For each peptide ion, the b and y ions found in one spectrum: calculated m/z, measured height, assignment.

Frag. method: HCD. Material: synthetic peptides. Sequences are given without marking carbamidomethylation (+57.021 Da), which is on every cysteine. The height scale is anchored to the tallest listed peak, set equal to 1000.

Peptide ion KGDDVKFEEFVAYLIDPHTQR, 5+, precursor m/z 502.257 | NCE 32
    175.119	60 [y1]
    186.124	10 [b2]
    271.146	210 [y4(2+)]
    301.151	30 [b3]
    303.178	50 [y2]
    319.672	870 [y5(2+)]
    377.186	120 [y6(2+)]
    395.708	20 [b7(2+)]
    404.225	180 [y3]
    416.178	90 [b4]
    433.728	210 [y7(2+)]
    460.230	40 [b8(2+)]
    487.261	40 [y12(3+)]
    490.270	220 [y8(2+)]
    515.246	170 [b5]
    524.751	150 [b9(2+)]
    541.284	120 [y4]
    571.801	150 [y9(2+)]
    598.285	320 [b10(2+)]
    607.320	70 [y10(2+)]
    622.312	10 [y15(3+)]
    638.337	1000 [y5]
    643.341	60 [b6]
    647.819	90 [b11(2+)]
    683.338	70 [b12(2+)]
    753.364	290 [y6]
    764.870	10 [b13(2+)]
    790.409	50 [b7]
    866.448	190 [y7]
    919.452	40 [b8]
    979.532	60 [y8]
    1048.495	60 [b9]

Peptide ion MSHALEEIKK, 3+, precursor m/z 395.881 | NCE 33
    147.113	820 [y1]
    194.650	290 [y3(2+)]
    219.080	70 [b2]
    275.208	1000 [y2]
    356.139	460 [b3]
    380.234	30 [y6(2+)]
    388.292	460 [y3]
    415.753	70 [y7(2+)]
    427.176	480 [b4]
    484.282	440 [y8(2+)]
    517.334	400 [y4]
    527.798	460 [y9(2+)]
    540.260	220 [b5]
    646.377	420 [y5]
    669.302	160 [b6]
    759.461	320 [y6]
    798.345	70 [b7]
    830.498	620 [y7]

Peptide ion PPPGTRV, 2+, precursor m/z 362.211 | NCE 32
    195.113	40 [b2]
    265.158	260 [y5(2+)]
    313.685	370 [y6(2+)]
    375.235	10 [y3]
    432.257	130 [y4]
    529.309	1000 [y5]
    626.362	340 [y6]

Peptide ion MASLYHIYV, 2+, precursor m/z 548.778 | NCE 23
    118.086	440 [y1]
    203.085	620 [b2]
    281.150	210 [y2]
    290.117	110 [b3]
    490.239	180 [b8(2+)]
    531.293	180 [y4]
    694.356	240 [y5]
    807.440	130 [y6]
    816.407	350 [b7]
    894.472	1000 [y7]
    965.509	590 [y8]
    979.471	370 [b8]

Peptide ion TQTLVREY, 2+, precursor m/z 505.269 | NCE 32
    182.081	40 [y1]
    230.114	350 [b2]
    331.161	60 [b3]
    340.192	10 [y5(2+)]
    467.225	160 [y3]
    566.293	280 [y4]
    679.377	280 [y5]
    780.425	1000 [y6]
    828.457	10 [b7]
    908.484	20 [y7]

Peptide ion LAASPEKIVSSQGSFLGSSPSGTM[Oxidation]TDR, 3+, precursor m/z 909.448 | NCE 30
    175.119	130 [y1]
    185.128	250 [b2]
    256.166	120 [b3]
    290.146	20 [y2]
    343.198	180 [b4]
    391.194	50 [y3]
    440.695	290 [y8(2+)]
    484.211	60 [y9(2+)]
    538.229	50 [y4]
    542.306	10 [b11(2+)]
    569.293	20 [b6]
    606.335	70 [b12(2+)]
    612.780	50 [y12(2+)]
    634.846	100 [b13(2+)]
    639.277	40 [y5]
    678.362	110 [b14(2+)]
    696.298	100 [y6]
    697.388	50 [b7]
    751.896	30 [b15(2+)]
    783.330	120 [y7]
    808.438	10 [b16(2+)]
    810.472	130 [b8]
    880.383	1000 [y8]
    909.540	310 [b9]
    967.415	280 [y9]
    996.572	110 [b10]
    1054.447	270 [y10]
    1083.604	70 [b11]
    1111.468	870 [y11]
    1211.663	70 [b12]
    1224.552	200 [y12]
    1268.684	30 [b13]
    1355.717	80 [b14]
    1371.621	50 [y13]
    1502.785	50 [b15]

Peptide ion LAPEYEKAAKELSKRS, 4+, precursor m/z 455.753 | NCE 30
    185.128	110 [b2]
    295.685	10 [y5(2+)]
    330.529	20 [y9(3+)]
    424.253	20 [y7(2+)]
    459.772	30 [y8(2+)]
    470.596	30 [y12(3+)]
    477.278	40 [y4]
    495.291	40 [y9(2+)]
    513.611	30 [y13(3+)]
    545.962	1000 [y14(3+)]
    559.338	40 [y10(2+)]
    569.641	100 [y15(3+)]
    590.362	50 [y5]
    623.859	40 [y11(2+)]
    705.391	190 [y12(2+)]
    719.405	50 [y6]
    769.912	110 [y13(2+)]
    818.439	10 [y14(2+)]
    847.500	10 [y7]
    918.537	10 [y8]

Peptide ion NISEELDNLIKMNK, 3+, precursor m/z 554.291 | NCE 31
    147.113	120 [y1]
    228.134	280 [b2]
    261.156	170 [y2]
    315.166	40 [b3]
    392.196	160 [y3]
    430.755	20 [y7(2+)]
    488.268	60 [y8(2+)]
    520.291	250 [y4]
    544.810	120 [y9(2+)]
    609.332	170 [y10(2+)]
    633.375	170 [y5]
    673.853	130 [y11(2+)]
    717.369	1000 [y12(2+)]
    746.459	50 [y6]
    773.911	10 [y13(2+)]
    801.362	50 [b7]
    860.502	110 [y7]
    975.529	200 [y8]
    1088.613	90 [y9]
    1217.656	70 [y10]

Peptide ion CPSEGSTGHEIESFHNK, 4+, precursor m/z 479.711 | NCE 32
    147.113	340 [y1]
    199.611	70 [y3(2+)]
    258.091	90 [b2]
    261.156	570 [y2]
    273.145	70 [y4(2+)]
    316.661	210 [y5(2+)]
    345.123	150 [b3]
    380.853	130 [y9(3+)]
    381.182	180 [y6(2+)]
    398.215	620 [y3]
    399.860	80 [y10(3+)]
    437.725	90 [y7(2+)]
    457.177	60 [b9(2+)]
    462.553	50 [y12(3+)]
    474.165	60 [b4]
    481.560	80 [y13(3+)]
    521.698	580 [b10(2+)]
    545.283	290 [y4]
    570.775	300 [y9(2+)]
    578.240	80 [b11(2+)]
    585.936	360 [y16(3+)]
    599.286	270 [y10(2+)]
    632.315	590 [y5]
    642.762	160 [b12(2+)]
    649.810	290 [y11(2+)]
    693.326	180 [y12(2+)]
    721.837	1000 [y13(2+)]
    761.358	430 [y6]
    786.358	160 [y14(2+)]
    829.874	280 [y15(2+)]
    874.442	210 [y7]
    1003.484	200 [y8]

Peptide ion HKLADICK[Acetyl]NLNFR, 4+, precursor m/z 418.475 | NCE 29
    175.119	270 [y1]
    266.161	80 [b2]
    275.161	20 [y4(2+)]
    283.158	110 [b5(2+)]
    322.187	560 [y2]
    336.848	10 [b8(3+)]
    339.700	150 [b6(2+)]
    374.862	50 [b9(3+)]
    379.245	40 [b3]
    412.557	10 [b10(3+)]
    419.716	120 [b7(2+)]
    436.230	1000 [y3]
    450.282	60 [b4]
    504.768	140 [b8(2+)]
    549.314	290 [y4]
    553.792	20 [y8(2+)]
    561.790	140 [b9(2+)]
    565.309	190 [b5]
    618.332	20 [b10(2+)]
    663.357	80 [y5]
    678.393	240 [b6]
    838.424	50 [b7]

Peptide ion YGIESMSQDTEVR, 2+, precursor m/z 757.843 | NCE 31
    175.119	381 [y1]
    221.092	428 [b2]
    274.187	190 [y2]
    334.176	238 [b3]
    403.230	48 [y3]
    463.219	143 [b4]
    504.278	286 [y4]
    619.305	238 [y5]
    747.363	286 [y6]
    834.395	952 [y7]
    965.436	428 [y8]
    1052.468	1000 [y9]
    1181.510	762 [y10]
    1294.594	48 [y11]
    1351.616	95 [y12]

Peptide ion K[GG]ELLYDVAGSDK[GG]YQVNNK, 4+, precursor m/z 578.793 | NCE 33
    147.113	450 [y1]
    261.156	390 [y2]
    372.188	220 [b2]
    375.199	520 [y3]
    438.727	70 [b6(2+)]
    474.267	540 [y4]
    485.272	390 [b3]
    504.267	150 [y7(2+)]
    561.781	140 [y8(2+)]
    598.356	820 [b4]
    602.326	340 [y5]
    605.297	140 [y9(2+)]
    633.807	290 [y10(2+)]
    669.326	420 [y11(2+)]
    761.419	210 [b5]
    765.389	440 [y6]
    876.446	1000 [b6]
    975.515	220 [b7]
    1007.527	180 [y7]

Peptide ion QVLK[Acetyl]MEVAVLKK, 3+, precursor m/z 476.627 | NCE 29
    147.113	150 [y1]
    228.134	60 [b2]
    244.184	60 [y4(2+)]
    256.166	60 [b4(2+)]
    275.208	240 [y2]
    279.702	140 [y5(2+)]
    329.237	130 [y6(2+)]
    341.218	130 [b3]
    386.207	40 [b6(2+)]
    388.292	340 [y3]
    393.758	40 [y7(2+)]
    459.278	290 [y8(2+)]
    487.360	460 [y4]
    511.324	210 [b4]
    544.331	520 [y9(2+)]
    558.397	1000 [y5]
    600.873	510 [y10(2+)]
    641.384	30 [b11(2+)]
    642.364	100 [b5]
    650.407	50 [y11(2+)]
    657.466	480 [y6]
    771.407	150 [b6]
    786.508	320 [y7]
    870.475	20 [b7]
    917.549	240 [y8]
    1087.654	20 [y9]

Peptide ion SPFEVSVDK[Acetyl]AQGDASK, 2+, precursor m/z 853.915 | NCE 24
    185.092	80 [b2]
    234.145	110 [y2]
    305.182	70 [y3]
    332.160	100 [b3]
    461.203	440 [b4]
    477.230	110 [y5]
    560.271	400 [b5]
    605.289	110 [y6]
    676.326	110 [y7]
    761.873	90 [y14(2+)]
    810.399	130 [y15(2+)]
    846.432	90 [y8]
    961.458	510 [y9]
    1060.527	440 [y10]
    1102.542	80 [b10]
    1147.559	1000 [y11]
    1246.627	530 [y12]
    1375.670	130 [y13]